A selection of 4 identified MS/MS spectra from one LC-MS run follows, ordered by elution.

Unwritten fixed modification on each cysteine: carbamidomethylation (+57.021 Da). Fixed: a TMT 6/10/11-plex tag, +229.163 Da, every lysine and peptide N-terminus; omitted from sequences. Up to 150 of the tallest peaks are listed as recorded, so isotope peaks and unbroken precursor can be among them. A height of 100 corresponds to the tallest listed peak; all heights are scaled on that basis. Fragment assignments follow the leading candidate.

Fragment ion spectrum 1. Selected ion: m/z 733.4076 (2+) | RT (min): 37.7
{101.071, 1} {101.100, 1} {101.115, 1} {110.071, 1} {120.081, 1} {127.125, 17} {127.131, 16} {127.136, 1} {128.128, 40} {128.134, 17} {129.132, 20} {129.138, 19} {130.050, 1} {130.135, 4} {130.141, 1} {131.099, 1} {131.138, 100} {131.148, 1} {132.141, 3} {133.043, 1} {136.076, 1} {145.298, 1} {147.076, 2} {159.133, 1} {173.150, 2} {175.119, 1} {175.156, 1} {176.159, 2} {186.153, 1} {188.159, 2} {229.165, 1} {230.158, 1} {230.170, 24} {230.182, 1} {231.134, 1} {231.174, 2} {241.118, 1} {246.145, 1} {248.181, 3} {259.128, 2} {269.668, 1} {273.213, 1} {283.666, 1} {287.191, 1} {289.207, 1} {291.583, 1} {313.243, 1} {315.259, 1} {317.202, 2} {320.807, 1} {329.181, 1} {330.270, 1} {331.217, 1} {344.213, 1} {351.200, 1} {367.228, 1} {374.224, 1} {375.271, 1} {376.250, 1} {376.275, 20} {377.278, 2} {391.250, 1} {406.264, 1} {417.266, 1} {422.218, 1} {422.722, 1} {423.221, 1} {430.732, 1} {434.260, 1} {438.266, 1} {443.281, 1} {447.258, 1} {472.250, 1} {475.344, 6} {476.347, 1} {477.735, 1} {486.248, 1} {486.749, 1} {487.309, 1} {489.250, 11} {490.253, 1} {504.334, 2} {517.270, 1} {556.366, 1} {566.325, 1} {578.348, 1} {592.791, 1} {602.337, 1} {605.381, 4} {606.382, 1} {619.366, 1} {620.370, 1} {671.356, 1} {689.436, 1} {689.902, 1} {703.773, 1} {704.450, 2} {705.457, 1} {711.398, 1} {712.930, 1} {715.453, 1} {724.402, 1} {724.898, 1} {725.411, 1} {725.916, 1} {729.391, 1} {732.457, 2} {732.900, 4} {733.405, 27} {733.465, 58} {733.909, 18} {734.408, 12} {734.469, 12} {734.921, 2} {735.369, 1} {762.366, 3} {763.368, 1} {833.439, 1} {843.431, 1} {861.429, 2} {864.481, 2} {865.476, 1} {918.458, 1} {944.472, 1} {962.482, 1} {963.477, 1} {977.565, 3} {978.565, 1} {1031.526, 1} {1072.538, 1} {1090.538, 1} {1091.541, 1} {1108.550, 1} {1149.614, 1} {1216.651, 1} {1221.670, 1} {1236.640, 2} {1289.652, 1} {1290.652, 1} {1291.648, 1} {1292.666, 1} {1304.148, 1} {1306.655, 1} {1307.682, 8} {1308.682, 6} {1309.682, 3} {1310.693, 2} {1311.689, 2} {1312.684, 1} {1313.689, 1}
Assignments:
y1 376.275
y2 504.334
y3 605.381
y4 704.450
y5 864.481
y6 977.565
y8 1149.614
b1 317.202
b2 374.224
b3 489.250
b4 602.337
b5 762.366
b6 861.429
b7 962.482
b8 1090.538
y2-NH3 487.309
y4-NH3²⁺ 344.213
b6-H2O 843.431
b7-H2O 944.472
b8-H2O 1072.538
a1 289.207
a6 833.439
precursor-H2O²⁺ 724.402
precursor-NH3²⁺ 724.898
precursor²⁺ 733.405
internal VTQ 329.181
immonium Q 101.071
immonium C(cam) 133.043
cleaved tag 230.170
tag reporter 127.125
tag reporter 127.131
tag reporter 127.136
tag reporter 128.128
tag reporter 128.134
tag reporter 129.132
tag reporter 129.138
tag reporter 130.135
tag reporter 130.141
tag reporter 131.138
tag reporter 131.148
tag reporter iso1 132.141
cleaved tag iso1 231.174
y1 iso1 377.278
b3 iso1 490.253
y3 iso1 606.382
y4 iso1 705.457
precursor²⁺ iso1 733.909
precursor²⁺ iso2 734.408
b5 iso1 763.368
b7 iso1 963.477
y6 iso1 978.565
b8 iso1 1091.541
Best hit: SGDLCVTQK
How sure: 99%
Calculated mass: 1464.8012 Da; Source protein: Phenazine biosynthesis like protein domain containing (PBLD, I3KK43); Protein's organism: Oreochromis niloticus

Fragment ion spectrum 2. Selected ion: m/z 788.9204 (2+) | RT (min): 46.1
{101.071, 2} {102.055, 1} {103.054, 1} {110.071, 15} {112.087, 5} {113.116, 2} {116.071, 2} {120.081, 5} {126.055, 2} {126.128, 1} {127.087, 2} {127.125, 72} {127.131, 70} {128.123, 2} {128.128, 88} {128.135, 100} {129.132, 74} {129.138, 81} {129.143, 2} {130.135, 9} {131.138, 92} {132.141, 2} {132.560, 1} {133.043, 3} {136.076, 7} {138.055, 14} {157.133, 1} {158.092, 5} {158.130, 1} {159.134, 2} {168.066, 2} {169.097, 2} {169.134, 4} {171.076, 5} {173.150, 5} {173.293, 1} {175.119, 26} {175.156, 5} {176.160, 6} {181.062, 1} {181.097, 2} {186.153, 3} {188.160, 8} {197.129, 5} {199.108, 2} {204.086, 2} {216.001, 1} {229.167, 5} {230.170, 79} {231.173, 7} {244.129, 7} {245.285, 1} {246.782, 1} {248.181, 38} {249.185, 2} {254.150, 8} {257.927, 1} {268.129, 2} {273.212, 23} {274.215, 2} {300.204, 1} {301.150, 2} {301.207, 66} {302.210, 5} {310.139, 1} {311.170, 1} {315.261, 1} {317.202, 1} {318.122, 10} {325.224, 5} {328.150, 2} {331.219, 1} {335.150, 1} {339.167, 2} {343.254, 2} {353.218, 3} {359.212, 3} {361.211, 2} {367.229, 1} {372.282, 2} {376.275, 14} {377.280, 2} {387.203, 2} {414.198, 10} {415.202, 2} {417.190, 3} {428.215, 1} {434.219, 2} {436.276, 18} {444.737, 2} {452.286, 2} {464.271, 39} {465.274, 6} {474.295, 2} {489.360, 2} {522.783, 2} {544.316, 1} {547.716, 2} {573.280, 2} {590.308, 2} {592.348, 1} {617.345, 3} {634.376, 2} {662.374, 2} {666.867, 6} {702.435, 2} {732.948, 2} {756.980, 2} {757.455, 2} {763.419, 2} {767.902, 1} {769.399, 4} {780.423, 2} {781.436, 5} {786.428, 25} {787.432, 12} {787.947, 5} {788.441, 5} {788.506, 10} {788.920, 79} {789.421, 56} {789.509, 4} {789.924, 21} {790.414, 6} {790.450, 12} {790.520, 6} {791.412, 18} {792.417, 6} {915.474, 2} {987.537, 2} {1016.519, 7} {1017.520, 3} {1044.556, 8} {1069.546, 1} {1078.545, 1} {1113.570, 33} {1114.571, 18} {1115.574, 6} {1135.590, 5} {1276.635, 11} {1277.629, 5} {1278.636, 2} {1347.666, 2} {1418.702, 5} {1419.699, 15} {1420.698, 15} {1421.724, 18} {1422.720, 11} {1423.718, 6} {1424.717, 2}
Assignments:
y1 175.119
y2 335.150
y3 434.219
y5 590.308
y7 786.428
y8 915.474
y9 1016.519
y10 1113.570
y11 1276.635
b1 301.207
b2 464.271
b4 662.374
b5 791.412
b7 987.537
b8 1044.556
y1-NH3 158.092
y2-NH3 318.122
y3-NH3 417.190
y5-NH3 573.280
y7-NH3 769.399
a1 273.212
a2 436.276
a4 634.376
a5 763.419
precursor²⁺ 788.920
internal PV-CO 169.134
internal PT-H2O 181.097
internal PV 197.129
internal PT 199.108
internal PVG 254.150
internal PTE-H2O 310.139
internal PTE 328.150
internal PVGV 353.218
internal PVGVV 452.286
immonium E 102.055
immonium R-NH3 112.087
immonium C(cam) 133.043
immonium Y 136.076
cleaved tag 230.170
tag reporter 126.128
tag reporter 127.125
tag reporter 127.131
tag reporter 128.123
tag reporter 128.128
tag reporter 128.135
tag reporter 129.132
tag reporter 129.138
tag reporter 129.143
tag reporter 130.135
tag reporter 131.138
tag reporter iso1 132.141
cleaved tag iso1 231.173
a1 iso1 274.215
b1 iso1 302.210
b2 iso1 465.274
y7 iso1 787.432
y7 iso2 788.441
precursor²⁺ iso1 789.421
precursor²⁺ iso2 789.924
b5 iso1 792.417
y9 iso1 1017.520
y10 iso1 1114.571
y10 iso2 1115.574
y11 iso1 1277.629
y11 iso2 1278.636
Best hit: AYPTEPVGVVCR
How sure: 99%
Calculated mass: 1575.8282 Da; Source protein: UDP-N-acetylglucosamine pyrophosphorylase 1, like 1 (UAP1L1, A0A669BJ28); Protein's organism: Oreochromis niloticus

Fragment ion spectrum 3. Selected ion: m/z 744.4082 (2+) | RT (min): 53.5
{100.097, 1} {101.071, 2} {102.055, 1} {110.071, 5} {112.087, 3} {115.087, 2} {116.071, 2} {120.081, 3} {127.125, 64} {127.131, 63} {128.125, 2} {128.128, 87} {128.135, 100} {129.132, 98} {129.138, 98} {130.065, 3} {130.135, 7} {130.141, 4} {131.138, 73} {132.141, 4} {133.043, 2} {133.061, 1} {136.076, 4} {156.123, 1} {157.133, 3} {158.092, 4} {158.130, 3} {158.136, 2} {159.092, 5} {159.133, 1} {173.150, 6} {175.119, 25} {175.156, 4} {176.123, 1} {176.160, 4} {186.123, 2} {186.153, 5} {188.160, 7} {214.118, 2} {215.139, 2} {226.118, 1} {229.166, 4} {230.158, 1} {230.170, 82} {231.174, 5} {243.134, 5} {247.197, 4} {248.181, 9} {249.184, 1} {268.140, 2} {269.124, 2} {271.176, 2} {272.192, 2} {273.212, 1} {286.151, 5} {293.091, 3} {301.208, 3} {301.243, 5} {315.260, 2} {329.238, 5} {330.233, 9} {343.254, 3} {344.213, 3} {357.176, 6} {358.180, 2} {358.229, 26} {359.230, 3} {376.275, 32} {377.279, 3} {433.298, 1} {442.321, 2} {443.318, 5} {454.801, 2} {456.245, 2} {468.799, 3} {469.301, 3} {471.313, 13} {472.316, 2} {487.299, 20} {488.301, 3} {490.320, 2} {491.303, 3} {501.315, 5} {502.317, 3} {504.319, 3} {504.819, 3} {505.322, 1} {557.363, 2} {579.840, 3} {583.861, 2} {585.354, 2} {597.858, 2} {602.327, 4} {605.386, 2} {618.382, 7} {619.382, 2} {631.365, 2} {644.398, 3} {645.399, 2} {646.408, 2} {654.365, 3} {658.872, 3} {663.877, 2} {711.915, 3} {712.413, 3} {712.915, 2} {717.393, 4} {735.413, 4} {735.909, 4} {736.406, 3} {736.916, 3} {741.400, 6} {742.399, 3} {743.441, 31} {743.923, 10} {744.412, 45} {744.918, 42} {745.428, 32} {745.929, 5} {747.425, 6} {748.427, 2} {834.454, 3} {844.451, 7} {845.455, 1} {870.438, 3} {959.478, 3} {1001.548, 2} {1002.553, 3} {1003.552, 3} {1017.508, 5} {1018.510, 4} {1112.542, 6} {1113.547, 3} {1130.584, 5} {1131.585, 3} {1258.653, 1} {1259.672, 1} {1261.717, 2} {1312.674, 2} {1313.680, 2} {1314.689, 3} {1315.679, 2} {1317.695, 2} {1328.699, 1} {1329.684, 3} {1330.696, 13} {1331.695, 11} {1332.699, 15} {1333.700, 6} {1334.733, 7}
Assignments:
y1 376.275
y2 491.303
y3 654.365
y4 741.400
y5 870.438
y6 1017.508
y7 1130.584
b1 358.229
b2 471.313
b3 618.382
b4 747.425
b5 834.454
b7 1112.542
a1 330.233
a2 443.318
precursor²⁺ 744.412
immonium Q 101.071
immonium E 102.055
immonium F 120.081
immonium Y 136.076
cleaved tag 230.170
tag reporter 127.125
tag reporter 127.131
tag reporter 128.125
tag reporter 128.128
tag reporter 128.135
tag reporter 129.132
tag reporter 129.138
tag reporter 130.135
tag reporter 130.141
tag reporter 131.138
tag reporter iso1 132.141
cleaved tag iso1 231.174
b1 iso1 359.230
y1 iso1 377.279
b2 iso1 472.316
b3 iso1 619.382
y4 iso1 742.399
precursor²⁺ iso1 744.918
b4 iso1 748.427
y6 iso1 1018.510
b7 iso1 1113.547
y7 iso1 1131.585
Best hit: QIFESYDK
How sure: 99%
Calculated mass: 1486.8073 Da; Source protein: Plastin-3 (PLS3, A0A669DFM8); Protein's organism: Oreochromis niloticus

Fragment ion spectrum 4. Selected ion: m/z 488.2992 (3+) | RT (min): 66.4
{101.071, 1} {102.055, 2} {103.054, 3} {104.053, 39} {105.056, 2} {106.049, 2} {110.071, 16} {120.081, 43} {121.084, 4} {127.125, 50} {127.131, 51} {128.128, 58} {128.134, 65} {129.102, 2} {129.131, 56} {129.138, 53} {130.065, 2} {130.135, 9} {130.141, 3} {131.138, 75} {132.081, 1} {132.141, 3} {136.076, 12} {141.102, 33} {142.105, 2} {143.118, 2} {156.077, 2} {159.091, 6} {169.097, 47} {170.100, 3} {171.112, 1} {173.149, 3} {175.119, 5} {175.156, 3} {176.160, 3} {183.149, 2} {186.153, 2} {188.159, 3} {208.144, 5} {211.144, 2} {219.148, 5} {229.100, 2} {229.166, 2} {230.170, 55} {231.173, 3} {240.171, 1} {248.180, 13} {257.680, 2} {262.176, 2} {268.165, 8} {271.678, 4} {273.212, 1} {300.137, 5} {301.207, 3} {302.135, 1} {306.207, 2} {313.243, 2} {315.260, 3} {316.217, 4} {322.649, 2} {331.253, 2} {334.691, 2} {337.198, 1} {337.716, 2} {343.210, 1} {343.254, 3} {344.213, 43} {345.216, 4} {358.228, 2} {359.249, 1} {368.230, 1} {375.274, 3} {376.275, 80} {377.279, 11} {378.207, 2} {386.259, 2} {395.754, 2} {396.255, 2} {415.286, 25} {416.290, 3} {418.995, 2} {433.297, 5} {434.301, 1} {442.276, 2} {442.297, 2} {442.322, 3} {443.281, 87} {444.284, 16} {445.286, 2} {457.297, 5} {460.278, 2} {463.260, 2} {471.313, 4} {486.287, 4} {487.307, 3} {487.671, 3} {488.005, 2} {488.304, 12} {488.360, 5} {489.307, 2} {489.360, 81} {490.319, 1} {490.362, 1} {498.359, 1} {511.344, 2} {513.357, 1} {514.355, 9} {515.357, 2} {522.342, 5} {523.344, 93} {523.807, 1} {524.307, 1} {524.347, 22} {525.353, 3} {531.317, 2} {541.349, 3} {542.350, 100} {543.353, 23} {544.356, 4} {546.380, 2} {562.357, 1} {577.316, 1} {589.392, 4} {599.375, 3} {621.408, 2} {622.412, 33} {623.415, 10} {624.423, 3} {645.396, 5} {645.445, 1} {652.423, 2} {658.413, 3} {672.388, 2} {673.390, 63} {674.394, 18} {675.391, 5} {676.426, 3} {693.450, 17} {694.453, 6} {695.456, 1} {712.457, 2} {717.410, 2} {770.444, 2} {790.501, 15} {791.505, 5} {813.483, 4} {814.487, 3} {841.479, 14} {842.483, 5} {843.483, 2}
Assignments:
y1 376.275
y2 523.344
y2²⁺ 262.176
y3 622.412
y4 693.450
y5 790.501
y5²⁺ 395.754
b1 344.213
b2 443.281
b3 542.350
b4 673.390
b5 770.444
b6 841.479
y1-NH3 359.249
y4-NH3 676.426
a1 316.217
a2 415.286
a3 514.355
a4 645.396
a6 813.483
internal PA-CO 141.102
internal AV-CO 143.118
internal PA 169.097
internal AV 171.112
internal MP 229.100
internal PAV 268.165
internal MPA 300.137
immonium M 104.053
immonium F 120.081
cleaved tag 230.170
tag reporter 127.125
tag reporter 127.131
tag reporter 128.128
tag reporter 128.134
tag reporter 129.131
tag reporter 129.138
tag reporter 130.135
tag reporter 130.141
tag reporter 131.138
immonium M iso1 105.056
immonium F iso1 121.084
tag reporter iso1 132.141
internal PA-CO iso1 142.105
internal PA iso1 170.100
cleaved tag iso1 231.173
b1 iso1 345.216
y1 iso1 377.279
a2 iso1 416.290
b2 iso1 444.284
b2 iso2 445.286
a3 iso1 515.357
y2 iso1 524.347
y2 iso2 525.353
b3 iso1 543.353
b3 iso2 544.356
y3 iso1 623.415
y3 iso2 624.423
b4 iso1 674.394
b4 iso2 675.391
y4 iso1 694.453
y4 iso2 695.456
y5 iso1 791.505
a6 iso1 814.487
b6 iso1 842.483
b6 iso2 843.483
Best hit: NVVMPAVFK
How sure: 99%
Calculated mass: 1461.8783 Da; Source protein: Ribosomal protein L4 (RPL4, A0A669CHM8); Protein's organism: Oreochromis niloticus

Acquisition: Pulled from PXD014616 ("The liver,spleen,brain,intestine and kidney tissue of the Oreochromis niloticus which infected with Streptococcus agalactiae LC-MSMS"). This sample is of Oreochromis niloticus niloticus origin. Conditions of this sample: fraction: 10. The digest was prepared with trypsin. Spectra were acquired by HCD fragmentation; the instrument was Q Exactive.